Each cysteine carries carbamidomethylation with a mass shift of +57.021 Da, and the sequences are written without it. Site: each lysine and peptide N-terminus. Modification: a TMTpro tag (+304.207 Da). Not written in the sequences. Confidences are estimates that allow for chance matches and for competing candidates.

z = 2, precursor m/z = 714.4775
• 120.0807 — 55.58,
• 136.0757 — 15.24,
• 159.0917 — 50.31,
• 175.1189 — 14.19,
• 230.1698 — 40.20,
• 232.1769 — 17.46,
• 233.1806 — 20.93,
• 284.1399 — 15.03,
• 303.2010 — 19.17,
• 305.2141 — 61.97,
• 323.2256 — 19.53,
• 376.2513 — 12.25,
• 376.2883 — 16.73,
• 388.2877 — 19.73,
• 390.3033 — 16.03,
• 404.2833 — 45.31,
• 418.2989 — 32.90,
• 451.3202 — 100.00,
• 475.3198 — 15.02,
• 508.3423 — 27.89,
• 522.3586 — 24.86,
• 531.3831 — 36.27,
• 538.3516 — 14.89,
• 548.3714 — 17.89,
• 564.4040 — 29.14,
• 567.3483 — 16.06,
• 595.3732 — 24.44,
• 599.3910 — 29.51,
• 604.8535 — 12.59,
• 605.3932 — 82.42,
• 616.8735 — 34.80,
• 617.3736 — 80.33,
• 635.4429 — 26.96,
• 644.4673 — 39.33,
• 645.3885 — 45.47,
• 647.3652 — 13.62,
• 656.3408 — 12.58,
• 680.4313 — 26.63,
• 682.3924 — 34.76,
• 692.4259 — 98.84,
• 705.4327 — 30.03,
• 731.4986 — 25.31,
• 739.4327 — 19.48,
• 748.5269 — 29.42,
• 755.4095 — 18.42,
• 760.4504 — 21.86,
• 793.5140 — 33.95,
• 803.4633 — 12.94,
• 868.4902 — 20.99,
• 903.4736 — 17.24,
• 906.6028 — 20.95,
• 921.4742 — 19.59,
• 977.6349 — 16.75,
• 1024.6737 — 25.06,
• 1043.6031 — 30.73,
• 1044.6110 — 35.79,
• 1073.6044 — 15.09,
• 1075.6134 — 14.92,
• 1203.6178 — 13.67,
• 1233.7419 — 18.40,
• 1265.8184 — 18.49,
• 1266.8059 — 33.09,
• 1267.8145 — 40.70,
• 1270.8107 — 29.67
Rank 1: VYIILAK (75%)
Precursor neutral mass: 1426.940 Da
Ion assignments:
136.0757	Y immonium
305.2141	cleaved tag
376.2883	a1
404.2833	b1
451.3202	y1
522.3586	y2
567.3483	b2
635.4429	y3
680.4313	b3
731.4986	y4-NH3
748.5269	y4
793.5140	b4
906.6028	b5
977.6349	b6
1024.6737	y6

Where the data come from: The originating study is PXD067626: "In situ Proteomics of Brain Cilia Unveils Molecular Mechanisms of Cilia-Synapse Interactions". The sample analysed here came from Mus musculus. Recorded for this sample: extract: streptavidin-enriched biotinylated proteins; fraction: fraction 11. The proteins were cleaved with trypsin. Fragmentation type: HCD.